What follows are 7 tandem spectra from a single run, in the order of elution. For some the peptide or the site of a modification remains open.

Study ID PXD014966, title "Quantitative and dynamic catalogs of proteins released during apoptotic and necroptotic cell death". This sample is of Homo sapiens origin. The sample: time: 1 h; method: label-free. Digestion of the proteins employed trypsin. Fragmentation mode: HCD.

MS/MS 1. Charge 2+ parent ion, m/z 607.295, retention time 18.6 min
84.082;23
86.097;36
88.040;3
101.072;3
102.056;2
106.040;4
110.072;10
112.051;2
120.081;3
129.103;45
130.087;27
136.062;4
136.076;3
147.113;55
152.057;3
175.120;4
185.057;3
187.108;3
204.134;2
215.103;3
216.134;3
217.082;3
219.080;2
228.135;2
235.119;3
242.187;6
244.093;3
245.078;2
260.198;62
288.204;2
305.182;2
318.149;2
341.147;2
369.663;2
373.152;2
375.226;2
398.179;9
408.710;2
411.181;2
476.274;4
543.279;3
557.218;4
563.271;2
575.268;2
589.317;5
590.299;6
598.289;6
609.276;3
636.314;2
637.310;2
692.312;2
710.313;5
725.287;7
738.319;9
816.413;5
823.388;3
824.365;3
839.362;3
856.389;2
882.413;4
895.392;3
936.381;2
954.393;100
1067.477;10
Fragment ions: 147.11 [y1], 260.20 [y2], 375.23 [y3], 476.27 [y4], 816.41 [y7], 408.71 [y7(2+)], 185.06 [b2], 398.18 [b4], 609.28 [b6], 738.32 [b7], 369.66 [b7(2+)], 839.36 [b8], 954.39 [b9], 1067.48 [b10], 129.10 [y1-H2O], 130.09 [y1-NH3], 242.19 [y2-H2O], 411.18 [b8-H2O(2+)], 936.38 [b9-H2O], 598.29 [precursor-H2O(2+)], 217.08 [internal-TD], 244.09 [internal-NE], 341.15 [internal-PNE], 557.22 [internal-PNETD], 84.08 [imm K-NH3], 86.10 [imm L/I], 88.04 [imm D], 102.06 [imm E]
Likeliest peptide: SN[Ammonia-loss]GRPNETDIK
Assignment confidence: medium

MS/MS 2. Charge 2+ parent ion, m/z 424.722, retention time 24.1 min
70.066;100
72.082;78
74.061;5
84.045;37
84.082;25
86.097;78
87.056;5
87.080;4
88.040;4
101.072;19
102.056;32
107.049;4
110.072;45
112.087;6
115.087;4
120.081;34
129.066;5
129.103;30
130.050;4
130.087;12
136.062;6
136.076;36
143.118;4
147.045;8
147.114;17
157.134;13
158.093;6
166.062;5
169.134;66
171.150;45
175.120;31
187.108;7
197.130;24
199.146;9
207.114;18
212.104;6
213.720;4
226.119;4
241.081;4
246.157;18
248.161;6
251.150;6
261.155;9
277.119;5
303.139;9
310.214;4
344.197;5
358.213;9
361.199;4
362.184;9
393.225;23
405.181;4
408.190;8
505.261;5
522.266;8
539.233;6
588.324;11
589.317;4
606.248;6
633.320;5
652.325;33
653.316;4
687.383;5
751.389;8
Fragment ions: 147.11 [y1], 261.16 [y2], 408.19 [y3], 539.23 [y4], 652.33 [y5], 751.39 [y6], 197.13 [b2], 310.21 [b3], 129.10 [y1-H2O], 130.09 [y1-NH3], 344.20 [y3-CH4SO], 588.32 [y5-CH4SO], 169.13 [a2], 70.07 [imm P], 72.08 [imm V], 84.08 [imm K-NH3], 86.10 [imm L/I], 87.06 [imm N]
Likeliest peptide: PVLMM[Oxidation]NK
Assignment confidence: fairly high
Close rivals: PVLM[Oxidation]MNK (very low)
Too few site-determining ions to place the modification firmly.
Mods: oxidation on M5 | Explained intensity: 49% | Backbone bonds with an ion: 6 of 6 | Protein match: Elongation factor 2 (EEF2, P13639)

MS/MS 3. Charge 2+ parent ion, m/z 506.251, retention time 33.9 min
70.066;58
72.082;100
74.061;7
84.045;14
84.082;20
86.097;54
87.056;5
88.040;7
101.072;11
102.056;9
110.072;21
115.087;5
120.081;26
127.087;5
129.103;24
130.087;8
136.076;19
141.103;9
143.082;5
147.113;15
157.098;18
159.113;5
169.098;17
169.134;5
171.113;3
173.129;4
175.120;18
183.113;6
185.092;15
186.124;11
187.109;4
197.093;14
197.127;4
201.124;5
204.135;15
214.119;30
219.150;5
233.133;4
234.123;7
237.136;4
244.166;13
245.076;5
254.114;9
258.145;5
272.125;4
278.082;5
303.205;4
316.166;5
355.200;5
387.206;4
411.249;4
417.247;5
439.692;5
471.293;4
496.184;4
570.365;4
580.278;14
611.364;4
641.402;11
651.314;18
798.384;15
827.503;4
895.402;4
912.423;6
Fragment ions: 147.11 [y1], 204.14 [y2], 303.21 [y3], 417.25 [y4], 580.28 [y5], 651.31 [y6], 798.38 [y7], 912.42 [y8], 214.12 [b2], 129.10 [y1-H2O], 130.09 [y1-NH3], 187.11 [y2-NH3], 895.40 [y8-NH3], 197.09 [b2-NH3], 186.12 [a2], 496.18 [internal-NFAM[Dioxidation]], 72.08 [imm V], 84.08 [imm K-NH3], 87.06 [imm N], 120.08 [imm F]
Likeliest peptide: VNFAM[Dioxidation]NVGK
Assignment confidence: fairly high
Mods: dioxidation on M5 | Explained intensity: 44% | Backbone bonds with an ion: 8 of 8 | Protein match: Pyruvate kinase PKM (PKM, P14618)

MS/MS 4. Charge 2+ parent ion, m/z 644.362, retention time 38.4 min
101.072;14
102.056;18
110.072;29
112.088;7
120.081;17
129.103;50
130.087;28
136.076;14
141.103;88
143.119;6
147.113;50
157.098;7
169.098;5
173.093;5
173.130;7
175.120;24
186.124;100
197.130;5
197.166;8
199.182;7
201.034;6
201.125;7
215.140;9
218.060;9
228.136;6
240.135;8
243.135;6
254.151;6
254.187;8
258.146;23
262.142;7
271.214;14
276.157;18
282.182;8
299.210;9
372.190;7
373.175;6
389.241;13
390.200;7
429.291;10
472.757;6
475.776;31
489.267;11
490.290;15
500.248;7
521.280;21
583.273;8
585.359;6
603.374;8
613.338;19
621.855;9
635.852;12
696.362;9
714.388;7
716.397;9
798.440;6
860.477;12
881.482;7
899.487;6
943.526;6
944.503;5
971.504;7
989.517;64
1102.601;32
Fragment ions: 147.11 [y1], 276.16 [y2], 389.24 [y3], 490.29 [y4], 603.37 [y5], 860.48 [y7], 989.52 [y8], 1102.60 [y9], 186.12 [b1], 299.21 [b2], 798.44 [b6], 899.49 [b7], 129.10 [y1-H2O], 130.09 [y1-NH3], 258.15 [y2-H2O], 585.36 [y5-H2O], 971.50 [y8-H2O], 282.18 [b2-NH3], 881.48 [b7-H2O], 271.21 [a2], 635.85 [precursor-NH3(2+)], 197.13 [internal-LT-H2O], 215.14 [internal-LT], 243.14 [internal-IE], 101.07 [imm Q], 102.06 [imm E]
Likeliest peptide: [Carbamidomethyl]-KIEEQLTLEK
Assignment confidence: fairly high
Mods: carbamidomethylation on the N-terminus | Explained intensity: 54% | Backbone bonds with an ion: 8 of 9 | Protein match: Leukocyte elastase inhibitor (SERPINB1, P30740)

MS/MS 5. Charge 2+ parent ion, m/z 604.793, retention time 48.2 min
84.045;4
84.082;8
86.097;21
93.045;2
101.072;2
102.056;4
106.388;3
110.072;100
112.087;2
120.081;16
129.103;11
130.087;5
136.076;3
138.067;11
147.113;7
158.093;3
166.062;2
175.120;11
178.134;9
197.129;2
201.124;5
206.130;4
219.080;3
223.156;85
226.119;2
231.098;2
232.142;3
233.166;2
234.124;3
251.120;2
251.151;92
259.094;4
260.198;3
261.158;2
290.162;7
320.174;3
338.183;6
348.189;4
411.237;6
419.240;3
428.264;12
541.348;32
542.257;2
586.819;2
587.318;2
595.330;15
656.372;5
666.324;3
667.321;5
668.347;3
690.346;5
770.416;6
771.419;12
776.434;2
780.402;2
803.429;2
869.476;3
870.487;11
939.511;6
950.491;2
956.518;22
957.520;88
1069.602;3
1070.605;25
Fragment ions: 147.11 [y1], 261.16 [y3], 348.19 [y4], 690.35 [y7], 803.43 [y8], 950.49 [y9], 259.09 [b2], 129.10 [y1-H2O], 130.09 [y1-NH3], 102.06 [a1], 231.10 [a2], 84.05 [imm E-H2O], 84.08 [imm K-NH3], 86.10 [imm L/I], 120.08 [imm F]
Likeliest peptide: EEFINDISGGK
Assignment confidence: medium

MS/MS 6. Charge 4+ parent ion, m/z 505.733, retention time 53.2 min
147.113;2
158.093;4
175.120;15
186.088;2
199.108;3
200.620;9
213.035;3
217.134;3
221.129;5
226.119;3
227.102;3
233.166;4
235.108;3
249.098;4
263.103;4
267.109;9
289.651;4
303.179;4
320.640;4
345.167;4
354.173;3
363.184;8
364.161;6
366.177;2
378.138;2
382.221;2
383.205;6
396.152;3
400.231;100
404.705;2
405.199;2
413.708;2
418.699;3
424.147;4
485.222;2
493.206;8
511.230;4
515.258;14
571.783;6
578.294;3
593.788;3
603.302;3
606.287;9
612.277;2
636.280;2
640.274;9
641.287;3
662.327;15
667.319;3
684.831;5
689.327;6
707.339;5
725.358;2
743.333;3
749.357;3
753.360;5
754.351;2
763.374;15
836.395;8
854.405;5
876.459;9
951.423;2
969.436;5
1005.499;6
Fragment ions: 175.12 [y1], 303.18 [y2], 400.23 [y3], 200.62 [y3(2+)], 515.26 [y4], 836.40 [y7], 418.70 [y7(2+)], 662.33 [b7], 749.36 [b8], 158.09 [y1-NH3], 382.22 [y3-H2O], 383.21 [y3-NH3], 366.18 [y6-H2O(2+)], 226.12 [internal-PQ], 235.11 [internal-SF], 263.10 [internal-FD]
Likeliest peptide: AAFGISDSYVDGSSFDPQR with an M+1 precursor
Assignment confidence: fairly high
Mods: none | Explained intensity: 48% | Backbone bonds with an ion: 7 of 18 | Protein match: Serine/arginine repetitive matrix protein 2 (SRRM2, Q9UQ35)

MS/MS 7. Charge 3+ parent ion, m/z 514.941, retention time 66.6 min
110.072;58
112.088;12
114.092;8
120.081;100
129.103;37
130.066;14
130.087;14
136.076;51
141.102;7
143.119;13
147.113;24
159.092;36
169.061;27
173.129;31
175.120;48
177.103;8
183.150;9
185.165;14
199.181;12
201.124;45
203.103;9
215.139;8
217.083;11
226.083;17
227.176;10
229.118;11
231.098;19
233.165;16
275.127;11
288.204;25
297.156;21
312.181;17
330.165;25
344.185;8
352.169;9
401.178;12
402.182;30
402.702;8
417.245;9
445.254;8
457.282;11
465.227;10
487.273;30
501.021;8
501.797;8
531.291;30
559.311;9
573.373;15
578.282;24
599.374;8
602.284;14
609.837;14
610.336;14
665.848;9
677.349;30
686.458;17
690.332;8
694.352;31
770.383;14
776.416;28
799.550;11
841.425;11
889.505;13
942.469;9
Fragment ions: 175.12 [y1], 312.18 [y2], 578.28 [y4], 677.35 [y5], 776.42 [y6], 889.51 [y7], 445.25 [y7(2+)], 501.80 [y8(2+)], 559.31 [y9(2+)], 609.84 [y10(2+)], 169.06 [b2], 226.08 [b3], 330.17 [internal-TDL], 110.07 [imm H], 112.09 [imm R-NH3], 610.34 [y10(2+) M+1]
Likeliest peptide: AN[Ammonia-loss]GVTDLLVVHEHR
Assignment confidence: medium